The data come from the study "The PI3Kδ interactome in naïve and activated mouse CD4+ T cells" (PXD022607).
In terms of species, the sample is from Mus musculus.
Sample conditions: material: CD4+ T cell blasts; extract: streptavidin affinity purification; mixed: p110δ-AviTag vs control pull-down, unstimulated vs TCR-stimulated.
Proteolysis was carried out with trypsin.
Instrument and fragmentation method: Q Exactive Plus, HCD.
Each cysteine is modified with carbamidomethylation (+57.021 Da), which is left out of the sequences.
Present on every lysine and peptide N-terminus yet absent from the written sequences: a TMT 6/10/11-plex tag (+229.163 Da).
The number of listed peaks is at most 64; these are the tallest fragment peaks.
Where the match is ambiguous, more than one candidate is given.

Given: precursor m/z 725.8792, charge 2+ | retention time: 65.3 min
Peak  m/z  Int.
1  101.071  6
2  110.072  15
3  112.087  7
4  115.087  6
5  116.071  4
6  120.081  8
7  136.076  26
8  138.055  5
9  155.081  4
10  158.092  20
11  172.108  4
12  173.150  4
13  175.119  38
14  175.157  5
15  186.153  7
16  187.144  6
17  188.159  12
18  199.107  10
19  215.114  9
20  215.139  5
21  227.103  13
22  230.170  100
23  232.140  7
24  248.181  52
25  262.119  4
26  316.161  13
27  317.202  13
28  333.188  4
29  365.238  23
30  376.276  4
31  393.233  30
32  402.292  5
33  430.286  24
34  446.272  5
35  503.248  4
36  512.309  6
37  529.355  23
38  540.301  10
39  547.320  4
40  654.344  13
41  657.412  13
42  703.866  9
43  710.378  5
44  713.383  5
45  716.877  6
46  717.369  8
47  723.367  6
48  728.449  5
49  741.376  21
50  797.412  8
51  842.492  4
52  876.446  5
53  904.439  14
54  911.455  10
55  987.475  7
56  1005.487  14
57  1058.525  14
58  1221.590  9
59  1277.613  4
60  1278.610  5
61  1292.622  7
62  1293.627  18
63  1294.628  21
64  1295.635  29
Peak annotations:
mz,ion
175.119,y1 +R
232.140,y2 +G
333.188,y3 +T
446.272,y4 +L
547.320,y5 +T
710.378,y6 +Y
797.412,y7 +S
911.455,y8 +N
1058.525,y9 +F
393.233,b1 +Y
540.301,b2 +F
654.344,b3 +N
741.376,b4 +S
904.439,b5 +Y
1005.487,b6 +T
158.092,y1-NH3
215.114,y2-NH3
316.161,y3-NH3
723.367,b4-H2O
987.475,b6-H2O
365.238,a1
512.309,a2
713.383,a4
876.446,a5
716.877,parent-H2O++
717.369,parent-NH3++
187.144,internal TL-CO
215.139,internal TL
262.119,internal FN
112.087,imm R-NH3
120.081,imm F
136.076,imm Y
230.170,tag ion
Proposed peptide: YFNSYTLTGR
Conf.: very strong
Competing matches: none found
Formula: C64[13C]4H100N15[15N]O19; Theoretical neutral mass: 1449.7455 Da; Mass error: -1.2 ppm; Backbone bonds with an ion: 9 of 9; Protein match: ATP synthase F(0) complex subunit k, mitochondrial (Atp5mk, Q78IK2); Precursor neutral mass: 1449.744 Da; Order not fixed by the main ion series: none